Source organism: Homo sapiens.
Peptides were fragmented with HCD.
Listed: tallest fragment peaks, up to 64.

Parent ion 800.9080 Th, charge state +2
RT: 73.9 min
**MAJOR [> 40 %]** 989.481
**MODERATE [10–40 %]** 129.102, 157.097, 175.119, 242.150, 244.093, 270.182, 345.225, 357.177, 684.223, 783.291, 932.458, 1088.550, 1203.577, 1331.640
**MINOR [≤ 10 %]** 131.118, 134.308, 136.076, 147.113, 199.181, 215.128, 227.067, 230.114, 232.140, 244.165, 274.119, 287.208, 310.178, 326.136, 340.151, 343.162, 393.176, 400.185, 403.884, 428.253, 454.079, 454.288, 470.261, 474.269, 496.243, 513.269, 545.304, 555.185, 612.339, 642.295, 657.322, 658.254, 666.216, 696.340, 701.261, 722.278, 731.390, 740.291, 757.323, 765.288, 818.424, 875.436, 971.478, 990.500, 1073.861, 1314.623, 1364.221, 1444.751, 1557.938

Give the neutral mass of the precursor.
1599.801 Da, which is the difference m/z − 1.00728 multiplied by 2.

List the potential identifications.
(carb)-LLQDVGGGSWAELGR (near certain, 99%)

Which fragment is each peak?
989.481 = y10, 357.177 = internal LQD, 1203.577 = y12, 1088.550 = y11, 932.458 = y9, 244.093 = internal QD, 157.097 = b1, 270.182 = b2, 345.225 = y3, 129.102 = a1, 242.150 = internal LQ, 1331.640 = y13, 175.119 = y1, 875.436 = y8, 232.140 = y2, 545.304 = y5, 513.269 = b4, 818.424 = y7, 474.269 = y4, 1314.623 = y13-NH3, 971.478 = y10-H2O, 343.162 = internal QDV, 657.322 = y13-H2O++, 731.390 = y6, 496.243 = b4-NH3, 400.185 = internal QDVG, 274.119 = internal SW, 612.339 = b5

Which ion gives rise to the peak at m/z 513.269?
m/z 513.269, ion b4, the first 4 residues (LLQD), charge 1+.

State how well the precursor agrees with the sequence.
The error is +0.6 ppm relative to the theoretical m/z of 800.9075.